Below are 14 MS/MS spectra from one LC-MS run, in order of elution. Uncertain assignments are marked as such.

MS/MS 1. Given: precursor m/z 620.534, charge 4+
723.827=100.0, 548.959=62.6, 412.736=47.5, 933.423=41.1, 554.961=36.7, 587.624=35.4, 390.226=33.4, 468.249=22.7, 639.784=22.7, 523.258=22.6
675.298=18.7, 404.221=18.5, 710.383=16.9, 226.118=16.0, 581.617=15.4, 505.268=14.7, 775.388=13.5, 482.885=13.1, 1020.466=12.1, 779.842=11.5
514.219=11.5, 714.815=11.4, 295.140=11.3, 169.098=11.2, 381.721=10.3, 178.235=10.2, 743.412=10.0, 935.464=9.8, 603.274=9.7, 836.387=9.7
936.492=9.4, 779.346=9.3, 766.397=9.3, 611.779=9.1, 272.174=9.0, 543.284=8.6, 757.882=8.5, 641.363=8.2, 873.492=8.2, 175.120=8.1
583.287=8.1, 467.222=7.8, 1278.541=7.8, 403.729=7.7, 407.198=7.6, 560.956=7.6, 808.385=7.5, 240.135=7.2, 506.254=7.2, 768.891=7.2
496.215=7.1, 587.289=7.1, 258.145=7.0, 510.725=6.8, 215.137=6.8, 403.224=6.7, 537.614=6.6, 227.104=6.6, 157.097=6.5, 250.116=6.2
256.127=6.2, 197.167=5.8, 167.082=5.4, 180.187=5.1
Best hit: KLAAGAES[+79.9663]PQPASGNSPSEDDRSK
Confidence in the match: probable, 90%
Other contenders: none in contention
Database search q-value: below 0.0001
Observed mass: 2478.107 Da
What each peak is: 505.268 y4, 169.098 y4+++, 836.387 y7, 933.423 y8, 467.222 y8++, 1020.466 y9, 510.725 y9++, 1278.541 y12, 639.784 y12++, 675.298 y13++, 723.827 y14++, 482.885 y14+++, 641.363 b7, 603.274 y5-NH3, 714.815 y14-H2O++, 779.346 y15-NH3++, 710.383 b8-H3PO4, 404.221 b9-H3PO4++, 468.249 b10-H3PO4++, 256.127 internal-PAS, 779.842 y15-NH3++ M+1

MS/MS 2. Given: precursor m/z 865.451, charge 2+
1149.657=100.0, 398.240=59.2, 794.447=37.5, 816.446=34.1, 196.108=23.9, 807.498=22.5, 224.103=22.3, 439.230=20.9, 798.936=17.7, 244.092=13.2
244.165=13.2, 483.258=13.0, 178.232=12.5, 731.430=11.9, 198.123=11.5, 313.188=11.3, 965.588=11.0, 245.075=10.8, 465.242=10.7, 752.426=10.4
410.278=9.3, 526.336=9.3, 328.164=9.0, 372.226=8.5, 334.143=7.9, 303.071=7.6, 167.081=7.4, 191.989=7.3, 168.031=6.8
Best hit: TS[+79.9663]PSKPSSAPALKPGPK
Confidence in the match: likely, 65%
Other contenders: T[+79.9663]SPSKPSSAPALKPGPK, unlikely, 20%
Observed mass: 1728.887 Da
What each peak is under the best match: 244.165 y2, 398.240 y4, 526.336 y5, 807.498 y8, 965.588 y10, 1149.657 y12, 731.430 y15++, 483.258 b5-H3PO4, 816.446 precursor-H3PO4++, 313.188 internal-PSK, 410.278 internal-PALK

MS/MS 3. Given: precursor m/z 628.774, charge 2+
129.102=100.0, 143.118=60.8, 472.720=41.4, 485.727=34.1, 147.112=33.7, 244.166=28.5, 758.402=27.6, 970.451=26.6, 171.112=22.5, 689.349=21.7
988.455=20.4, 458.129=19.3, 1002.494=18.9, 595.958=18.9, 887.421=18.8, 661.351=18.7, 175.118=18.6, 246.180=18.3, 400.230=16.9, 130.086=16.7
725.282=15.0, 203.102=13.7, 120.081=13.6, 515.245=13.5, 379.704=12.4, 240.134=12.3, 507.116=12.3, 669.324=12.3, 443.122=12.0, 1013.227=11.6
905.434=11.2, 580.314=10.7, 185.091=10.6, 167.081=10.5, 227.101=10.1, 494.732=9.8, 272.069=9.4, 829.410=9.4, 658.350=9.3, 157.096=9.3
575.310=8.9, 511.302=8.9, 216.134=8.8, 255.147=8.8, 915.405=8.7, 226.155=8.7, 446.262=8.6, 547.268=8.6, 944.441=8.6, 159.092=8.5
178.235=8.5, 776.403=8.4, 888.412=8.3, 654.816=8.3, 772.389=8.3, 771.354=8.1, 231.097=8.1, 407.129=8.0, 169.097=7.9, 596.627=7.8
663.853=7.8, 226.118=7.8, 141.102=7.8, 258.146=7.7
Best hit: GITS[+79.9663]ENEAEVK
Confidence in the match: likely, 75%
Other contenders: GIT[+79.9663]SENEAEVK, unlikely, 25%
Observed mass: 1255.533 Da
What each peak is under the best match: 147.112 y1, 246.180 y2, 446.262 y4, 575.310 y5, 689.349 y6, 171.112 b2, 129.102 y1-H2O, 130.086 y1-NH3, 887.421 y8-H3PO4, 988.455 y9-H3PO4, 494.732 y9-H3PO4++, 143.118 a2, 244.166 a3

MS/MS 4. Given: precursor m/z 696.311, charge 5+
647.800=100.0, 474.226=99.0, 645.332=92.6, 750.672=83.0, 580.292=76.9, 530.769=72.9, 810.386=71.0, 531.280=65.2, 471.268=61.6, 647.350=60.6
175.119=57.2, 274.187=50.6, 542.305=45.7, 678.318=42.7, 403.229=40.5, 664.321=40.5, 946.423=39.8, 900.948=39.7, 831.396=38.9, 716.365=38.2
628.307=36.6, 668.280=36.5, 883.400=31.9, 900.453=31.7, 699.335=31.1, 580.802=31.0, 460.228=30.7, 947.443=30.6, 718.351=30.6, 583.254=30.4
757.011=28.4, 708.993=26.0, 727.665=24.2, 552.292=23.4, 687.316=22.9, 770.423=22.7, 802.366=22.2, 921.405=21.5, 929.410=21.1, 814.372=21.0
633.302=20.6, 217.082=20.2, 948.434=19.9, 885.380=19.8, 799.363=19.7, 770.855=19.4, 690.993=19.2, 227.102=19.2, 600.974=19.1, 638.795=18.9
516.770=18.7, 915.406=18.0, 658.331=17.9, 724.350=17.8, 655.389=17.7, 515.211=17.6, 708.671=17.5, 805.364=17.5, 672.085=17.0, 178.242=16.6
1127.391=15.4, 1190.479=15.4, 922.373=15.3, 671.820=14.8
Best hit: RHSSDINHLVTQGRES[+79.9663]PEGSYTDDANQEVR
Confidence in the match: likely, 65%
Other contenders: RHSSDINHLVT[+79.9663]QGRESPEGSYTDDANQEVR, unlikely, 15%
Observed mass: 3476.519 Da
What each peak is under the best match: 175.119 y1, 274.187 y2, 403.229 y3, 645.332 y5, 716.365 y6, 831.396 y7, 946.423 y8, 583.254 b5, 810.386 b7, 947.443 b8, 474.226 b8++, 530.769 b9++, 633.302 b16+++, 727.665 b19+++, 921.405 b24+++, 628.307 y5-NH3, 699.335 y6-NH3, 814.372 y7-NH3, 900.453 b16-H3PO4++, 217.082 internal-TD, 227.102 internal-PE, 900.948 b16-H3PO4++ M+1

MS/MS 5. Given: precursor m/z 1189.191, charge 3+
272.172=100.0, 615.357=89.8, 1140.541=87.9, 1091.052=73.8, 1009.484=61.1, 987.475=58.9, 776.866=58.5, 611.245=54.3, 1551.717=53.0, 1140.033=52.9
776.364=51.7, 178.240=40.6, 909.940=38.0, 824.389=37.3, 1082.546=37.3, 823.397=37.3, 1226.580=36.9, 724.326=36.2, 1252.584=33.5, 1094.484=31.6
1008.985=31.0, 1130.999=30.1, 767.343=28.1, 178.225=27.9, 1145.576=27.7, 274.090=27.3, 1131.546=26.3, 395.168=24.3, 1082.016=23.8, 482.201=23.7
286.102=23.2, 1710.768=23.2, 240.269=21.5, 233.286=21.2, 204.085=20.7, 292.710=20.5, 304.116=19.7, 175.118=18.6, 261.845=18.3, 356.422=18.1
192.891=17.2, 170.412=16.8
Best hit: TDSFSNTASSPDATS[+79.9663]PTGPLPSDQHQEDSGKAPR
Confidence in the match: unlikely, 35%
Other contenders: TDSFSNTASS[+79.9663]PDATSPTGPLPSDQHQEDSGKAPR, unlikely, 25%; TDSFSNTAS[+79.9663]SPDATSPTGPLPSDQHQEDSGKAPR, unlikely, 10%; TDSFSNTASSPDAT[+79.9663]SPTGPLPSDQHQEDSGKAPR, unlikely, 5%
Observed mass: 3564.551 Da
What each peak is under the best match: 175.118 y1, 272.172 y2, 615.357 y6, 987.475 y9, 1252.584 y11, 1551.717 y14, 776.364 y14++, 909.940 y17++, 1008.985 y19++, 304.116 b3, 767.343 y14-H2O++, 824.389 y15-NH3++, 286.102 b3-H2O, 395.168 internal-HQE, 776.866 y14++ M+1, 1009.484 y19++ M+1

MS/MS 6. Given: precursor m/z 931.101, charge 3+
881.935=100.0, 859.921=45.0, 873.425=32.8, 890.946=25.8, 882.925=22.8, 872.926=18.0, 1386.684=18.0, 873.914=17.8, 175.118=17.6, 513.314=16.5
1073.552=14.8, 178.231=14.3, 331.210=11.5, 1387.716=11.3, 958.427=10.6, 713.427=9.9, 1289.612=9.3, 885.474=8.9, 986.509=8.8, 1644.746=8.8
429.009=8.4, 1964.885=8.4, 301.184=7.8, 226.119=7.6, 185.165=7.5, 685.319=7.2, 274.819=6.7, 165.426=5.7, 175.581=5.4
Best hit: LVKSVSESHT[+79.9663]PC[+57.0215]PSESTGDTVPLQR
Confidence in the match: possible, 45%
Other contenders: LVKS[+79.9663]VSESHTPC[+57.0215]PSESTGDTVPLQR, unlikely, 15%; LVKSVSES[+79.9663]HTPC[+57.0215]PSESTGDTVPLQR, unlikely, 15%; LVKSVS[+79.9663]ESHTPC[+57.0215]PSESTGDTVPLQR, unlikely, 15%
Observed mass: 2790.281 Da
What each peak is under the best match: 175.118 y1, 513.314 y4, 713.427 y6, 885.474 y8, 986.509 y9, 1073.552 y10, 1289.612 y12, 1386.684 y13, 685.319 y13-NH3++, 185.165 a2

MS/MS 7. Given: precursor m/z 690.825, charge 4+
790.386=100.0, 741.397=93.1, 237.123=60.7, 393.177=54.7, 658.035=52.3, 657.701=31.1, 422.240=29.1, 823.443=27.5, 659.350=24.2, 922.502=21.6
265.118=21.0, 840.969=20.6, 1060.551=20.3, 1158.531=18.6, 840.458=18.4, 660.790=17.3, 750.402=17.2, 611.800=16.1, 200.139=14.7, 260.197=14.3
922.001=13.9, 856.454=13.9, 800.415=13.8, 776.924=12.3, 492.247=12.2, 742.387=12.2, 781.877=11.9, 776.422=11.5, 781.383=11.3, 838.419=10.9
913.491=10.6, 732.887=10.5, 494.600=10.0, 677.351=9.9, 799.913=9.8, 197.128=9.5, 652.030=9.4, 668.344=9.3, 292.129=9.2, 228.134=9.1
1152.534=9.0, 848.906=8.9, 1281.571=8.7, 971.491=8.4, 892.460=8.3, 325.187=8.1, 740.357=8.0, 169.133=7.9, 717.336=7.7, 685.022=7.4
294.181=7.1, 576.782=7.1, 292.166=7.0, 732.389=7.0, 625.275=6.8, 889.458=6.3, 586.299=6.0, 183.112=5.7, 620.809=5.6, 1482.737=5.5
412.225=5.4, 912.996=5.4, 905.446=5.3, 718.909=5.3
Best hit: KGSISSTQDT[+79.9663]PVVVEEDC[+57.0215]SLASSKR
Confidence in the match: unlikely, 20%
Other contenders: KGSIS[+79.9663]STQDTPVVVEEDC[+57.0215]SLASSKR, unlikely, 15%; KGS[+79.9663]ISSTQDTPVVVEEDC[+57.0215]SLASSKR, unlikely, 10%; KGSISS[+79.9663]TQDTPVVVEEDC[+57.0215]SLASSKR, unlikely, 5%
Observed mass: 2759.271 Da
What each peak is under the best match: 1152.534 y10, 838.419 y15++, 1281.571 b12, 740.357 b14++, 781.383 y14-NH3++, 228.134 b5-H2O++

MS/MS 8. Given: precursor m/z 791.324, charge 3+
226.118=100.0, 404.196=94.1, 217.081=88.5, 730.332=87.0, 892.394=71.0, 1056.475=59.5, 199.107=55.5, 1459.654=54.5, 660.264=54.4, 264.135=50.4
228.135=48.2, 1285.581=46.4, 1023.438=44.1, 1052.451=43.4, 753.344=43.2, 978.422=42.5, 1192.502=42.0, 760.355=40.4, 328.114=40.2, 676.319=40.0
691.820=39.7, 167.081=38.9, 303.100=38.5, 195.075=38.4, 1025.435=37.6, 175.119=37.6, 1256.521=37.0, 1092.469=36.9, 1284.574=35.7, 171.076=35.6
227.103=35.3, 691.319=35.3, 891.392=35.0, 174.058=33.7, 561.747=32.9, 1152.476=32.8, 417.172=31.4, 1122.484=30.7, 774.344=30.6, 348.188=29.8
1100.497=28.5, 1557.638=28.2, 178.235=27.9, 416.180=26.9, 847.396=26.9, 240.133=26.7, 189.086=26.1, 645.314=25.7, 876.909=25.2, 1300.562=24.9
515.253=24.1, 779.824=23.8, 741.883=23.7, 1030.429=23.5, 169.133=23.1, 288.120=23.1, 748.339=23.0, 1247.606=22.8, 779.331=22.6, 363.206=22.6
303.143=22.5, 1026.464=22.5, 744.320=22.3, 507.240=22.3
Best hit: [+42.0106]-METDAPQPGLAS[+79.9663]PDSPHDPC[+57.0215]K
Confidence in the match: probable, 85%
Other contenders: none in contention
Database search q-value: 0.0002
Observed mass: 2370.950 Da
What each peak is: 404.196 y3, 753.344 y6, 1052.451 y9, 1557.638 y14, 779.331 y14++, 174.058 b1, 303.100 b2, 1192.502 y11-H3PO4, 1459.654 y14-H3PO4, 730.332 y14-H3PO4++

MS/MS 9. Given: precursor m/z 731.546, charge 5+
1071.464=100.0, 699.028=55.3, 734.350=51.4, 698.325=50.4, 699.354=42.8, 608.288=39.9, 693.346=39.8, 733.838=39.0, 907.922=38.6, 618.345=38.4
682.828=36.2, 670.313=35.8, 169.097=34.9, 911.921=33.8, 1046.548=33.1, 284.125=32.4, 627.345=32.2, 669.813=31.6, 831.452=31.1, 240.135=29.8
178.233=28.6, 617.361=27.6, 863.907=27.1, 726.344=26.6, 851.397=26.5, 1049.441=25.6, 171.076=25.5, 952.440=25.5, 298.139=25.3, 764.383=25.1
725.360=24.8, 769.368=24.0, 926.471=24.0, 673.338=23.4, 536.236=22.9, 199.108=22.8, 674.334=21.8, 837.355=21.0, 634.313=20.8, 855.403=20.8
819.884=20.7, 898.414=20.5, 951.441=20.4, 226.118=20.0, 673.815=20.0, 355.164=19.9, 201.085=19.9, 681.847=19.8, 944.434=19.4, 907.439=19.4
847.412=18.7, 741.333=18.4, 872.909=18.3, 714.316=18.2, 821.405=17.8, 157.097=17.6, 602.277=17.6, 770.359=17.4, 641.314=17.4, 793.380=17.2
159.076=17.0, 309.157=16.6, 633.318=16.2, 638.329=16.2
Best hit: QRS[+79.9663]LEKGPSLSVDPEGAPSTAAGPGLPHGEGSTAC[+57.0215]R
Confidence in the match: possible, 40%
Other contenders: QRSLEKGPS[+79.9663]LSVDPEGAPSTAAGPGLPHGEGSTAC[+57.0215]R, unlikely, 25%; QRSLEKGPSLS[+79.9663]VDPEGAPSTAAGPGLPHGEGSTAC[+57.0215]R, unlikely, 25%
Observed mass: 3652.694 Da
What each peak is under the best match: 837.355 y8, 1071.464 y10, 536.236 y10++, 669.813 y13++, 698.325 y14++, 733.838 y15++, 769.368 y16++, 819.884 y17++, 911.921 y19++, 608.288 y19+++, 726.344 y23+++, 641.314 y33^5, 355.164 b9+++, 681.847 b12++, 673.338 b12-NH3++, 907.439 b17-H2O++, 907.922 b17-NH3++, 226.118 internal-GAP, 284.125 internal-PEG, 670.313 y13++ M+1

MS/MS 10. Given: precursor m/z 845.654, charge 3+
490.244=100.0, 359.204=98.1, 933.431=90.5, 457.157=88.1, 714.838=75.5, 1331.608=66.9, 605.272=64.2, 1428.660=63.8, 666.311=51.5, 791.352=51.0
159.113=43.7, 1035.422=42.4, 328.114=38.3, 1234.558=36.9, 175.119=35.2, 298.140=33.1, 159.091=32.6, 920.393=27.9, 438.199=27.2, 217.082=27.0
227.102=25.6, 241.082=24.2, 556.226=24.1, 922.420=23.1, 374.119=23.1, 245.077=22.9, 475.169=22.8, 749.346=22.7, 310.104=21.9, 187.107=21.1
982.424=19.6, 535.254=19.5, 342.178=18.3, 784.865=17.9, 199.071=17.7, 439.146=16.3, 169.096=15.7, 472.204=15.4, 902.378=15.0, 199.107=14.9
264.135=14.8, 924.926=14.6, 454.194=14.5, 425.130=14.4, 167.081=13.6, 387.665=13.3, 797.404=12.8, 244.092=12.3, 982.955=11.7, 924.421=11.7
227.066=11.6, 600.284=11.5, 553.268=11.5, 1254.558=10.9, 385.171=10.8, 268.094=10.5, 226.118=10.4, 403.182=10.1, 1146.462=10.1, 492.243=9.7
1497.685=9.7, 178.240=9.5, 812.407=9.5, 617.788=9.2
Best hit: SVDTS[+79.9663]VQTDDEDQDEWDMPSR
Confidence in the match: likely, 65%
Other contenders: SVDTSVQT[+79.9663]DDEDQDEWDMPSR, unlikely, 30%
Observed mass: 2533.940 Da
What each peak is under the best match: 175.119 y1, 359.204 y3, 490.244 y4, 605.272 y5, 791.352 y6, 920.393 y7, 1035.422 y8, 187.107 b2, 403.182 b4, 342.178 y3-NH3, 387.665 y6-NH3++, 902.378 y7-H2O, 1146.462 y9-NH3, 169.096 b2-H2O, 385.171 b4-H2O, 472.204 b5-H3PO4, 159.113 a2, 159.091 Imm-W

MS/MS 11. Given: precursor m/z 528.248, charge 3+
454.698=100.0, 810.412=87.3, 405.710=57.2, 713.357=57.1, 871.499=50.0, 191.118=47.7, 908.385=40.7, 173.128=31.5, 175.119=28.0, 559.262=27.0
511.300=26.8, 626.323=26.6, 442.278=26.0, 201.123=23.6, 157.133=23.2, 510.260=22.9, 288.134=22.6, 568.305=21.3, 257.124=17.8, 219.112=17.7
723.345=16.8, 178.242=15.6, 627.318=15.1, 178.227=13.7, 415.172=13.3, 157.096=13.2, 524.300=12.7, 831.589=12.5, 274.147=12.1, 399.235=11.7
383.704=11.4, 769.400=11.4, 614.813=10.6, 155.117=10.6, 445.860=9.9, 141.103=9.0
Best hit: AFSIQGAPSDS[+79.9663]GPLR
Confidence in the match: confident, 98%
Other contenders: none in contention
Observed mass: 1581.722 Da
What each peak is: 175.119 y1, 442.278 y4, 908.385 y8, 454.698 y8++, 219.112 b2, 511.300 y5-H3PO4, 626.323 y6-H3PO4, 713.357 y7-H3PO4, 810.412 y8-H3PO4, 405.710 y8-H3PO4++, 288.134 b3-H2O, 191.118 a2, 173.128 internal-SI-CO, 201.123 internal-SI, 257.124 internal-QGA

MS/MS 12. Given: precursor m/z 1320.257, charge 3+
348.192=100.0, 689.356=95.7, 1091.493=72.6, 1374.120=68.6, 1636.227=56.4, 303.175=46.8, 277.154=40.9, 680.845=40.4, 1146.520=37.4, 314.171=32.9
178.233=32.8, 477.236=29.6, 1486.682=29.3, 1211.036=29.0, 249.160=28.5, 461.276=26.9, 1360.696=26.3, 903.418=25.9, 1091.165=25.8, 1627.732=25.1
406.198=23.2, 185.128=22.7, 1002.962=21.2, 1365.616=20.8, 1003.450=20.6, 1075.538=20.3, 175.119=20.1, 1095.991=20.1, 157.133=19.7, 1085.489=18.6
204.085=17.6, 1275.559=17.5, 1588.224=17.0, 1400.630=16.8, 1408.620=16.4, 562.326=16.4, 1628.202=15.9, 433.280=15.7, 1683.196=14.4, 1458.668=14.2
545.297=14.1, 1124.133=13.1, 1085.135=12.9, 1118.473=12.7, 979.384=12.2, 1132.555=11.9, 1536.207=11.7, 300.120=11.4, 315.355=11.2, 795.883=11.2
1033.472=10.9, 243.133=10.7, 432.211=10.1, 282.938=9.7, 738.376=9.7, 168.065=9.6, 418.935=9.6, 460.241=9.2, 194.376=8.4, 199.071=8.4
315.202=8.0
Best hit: ALYLEPSDGVS[+79.9663]PTQETGEAQSQDDERSALDVASEQR
Confidence in the match: probable, 95%
Other contenders: none in contention
Observed mass: 3957.749 Da
What each peak is: 175.119 y1, 303.175 y2, 689.356 y6, 1075.538 y10, 1360.696 y12, 680.845 y12++, 903.418 y16++, 1002.962 y18++, 1095.991 y20++, 1146.520 y21++, 1211.036 y22++, 1374.120 y25++, 185.128 b2, 348.192 b3, 461.276 b4, 1458.668 y13-NH3, 1365.616 y25-NH3++, 1408.620 y26-H3PO4++, 1486.682 y28-H3PO4++, 157.133 a2, 433.280 a4, 243.133 internal-LE, 249.160 internal-LY-CO, 277.154 internal-LY, 300.120 internal-PSD, 406.198 internal-YLE

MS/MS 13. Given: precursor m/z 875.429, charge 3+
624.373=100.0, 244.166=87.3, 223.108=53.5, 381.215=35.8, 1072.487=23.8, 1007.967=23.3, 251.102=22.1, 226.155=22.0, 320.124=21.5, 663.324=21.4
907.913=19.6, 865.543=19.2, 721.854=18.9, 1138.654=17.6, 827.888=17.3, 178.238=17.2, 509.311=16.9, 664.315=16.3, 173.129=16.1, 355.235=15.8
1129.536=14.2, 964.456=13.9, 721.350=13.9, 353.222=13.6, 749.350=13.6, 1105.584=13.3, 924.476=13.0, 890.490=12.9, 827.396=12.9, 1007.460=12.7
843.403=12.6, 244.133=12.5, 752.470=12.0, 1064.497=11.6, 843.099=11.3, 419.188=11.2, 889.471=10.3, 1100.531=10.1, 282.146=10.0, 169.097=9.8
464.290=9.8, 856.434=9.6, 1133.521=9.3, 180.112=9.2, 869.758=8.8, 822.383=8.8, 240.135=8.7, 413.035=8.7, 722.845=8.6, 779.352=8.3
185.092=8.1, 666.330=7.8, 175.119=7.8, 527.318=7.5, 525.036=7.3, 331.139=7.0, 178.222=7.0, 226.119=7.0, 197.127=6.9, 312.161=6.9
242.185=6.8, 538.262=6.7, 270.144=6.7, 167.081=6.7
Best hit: SYSVDKS[+79.9663]PQDEGLC[+57.0215]LLKPPSVPK
Confidence in the match: likely, 65%
Other contenders: SYS[+79.9663]VDKSPQDEGLC[+57.0215]LLKPPSVPK, unlikely, 25%
Observed mass: 2623.265 Da
What each peak is under the best match: 244.166 y2, 527.318 y5, 624.373 y6, 752.470 y7, 865.543 y8, 1138.654 y10, 889.471 y16++, 251.102 b2, 226.155 y2-H2O, 509.311 y5-H2O, 964.456 y17-NH3++, 320.124 b3-H2O, 419.188 b4-H2O, 749.350 b7-H3PO4, 223.108 a2, 869.758 precursor-NH3+++, 167.081 internal-PS-H2O, 185.092 internal-PS, 197.127 internal-VP, 226.119 internal-PQ, 242.185 internal-LK, 282.146 internal-PPS, 381.215 internal-PPSV

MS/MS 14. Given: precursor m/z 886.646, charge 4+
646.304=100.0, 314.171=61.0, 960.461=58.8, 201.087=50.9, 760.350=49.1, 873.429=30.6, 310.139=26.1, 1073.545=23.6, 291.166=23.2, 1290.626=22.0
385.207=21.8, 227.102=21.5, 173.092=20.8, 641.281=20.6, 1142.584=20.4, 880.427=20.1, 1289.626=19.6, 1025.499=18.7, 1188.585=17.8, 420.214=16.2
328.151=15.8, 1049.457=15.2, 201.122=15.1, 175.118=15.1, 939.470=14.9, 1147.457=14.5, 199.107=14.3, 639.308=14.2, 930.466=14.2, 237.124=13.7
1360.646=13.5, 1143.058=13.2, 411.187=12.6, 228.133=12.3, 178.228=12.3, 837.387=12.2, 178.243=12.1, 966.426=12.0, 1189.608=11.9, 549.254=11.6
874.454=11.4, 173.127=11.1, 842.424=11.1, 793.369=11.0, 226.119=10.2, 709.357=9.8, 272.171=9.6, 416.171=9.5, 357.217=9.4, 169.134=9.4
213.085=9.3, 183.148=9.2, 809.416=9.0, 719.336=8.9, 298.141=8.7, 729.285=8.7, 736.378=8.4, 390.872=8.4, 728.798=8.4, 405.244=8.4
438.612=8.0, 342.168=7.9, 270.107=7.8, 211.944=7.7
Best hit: AELAPETTET[+79.9663]PVET[+79.9663]PETVQATDLSLNPEEGSK
Confidence in the match: unlikely, 35%
Other contenders: AELAPET[+79.9663]TET[+79.9663]PVETPETVQATDLSLNPEEGSK, unlikely, 10%; AELAPETT[+79.9663]ET[+79.9663]PVETPETVQATDLSLNPEEGSK, unlikely, 10%; AELAPET[+79.9663]TETPVET[+79.9663]PETVQATDLSLNPEEGSK, unlikely, 5%
Observed mass: 3542.555 Da
What each peak is under the best match: 291.166 y3, 420.214 y4, 549.254 y5, 646.304 y6, 760.350 y7, 873.429 y8, 960.461 y9, 1073.545 y10, 1188.585 y11, 1289.626 y12, 1360.646 y13, 201.087 b2, 314.171 b3, 385.207 b4, 173.092 a2, 173.127 internal-TV-CO, 199.107 internal-PE-CO, 201.122 internal-TV, 227.102 internal-PE, 228.133 internal-VQ, 298.141 internal-APE, 310.139 internal-PET-H2O, 328.151 internal-PET, 1290.626 y12 M+1

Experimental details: The biological material was derived from Mus musculus. The sample: strain: C57; material: sensorimotor cortex homogenate; treatment: alpha-synuclein preformed fibrils; time: 3 months post-injection; extract: phosphopeptide enrichment (PolyMAC). Proteins were subjected to digestion with trypsin. Instrument used: Orbitrap Fusion Lumos. Fragmentation used: HCD.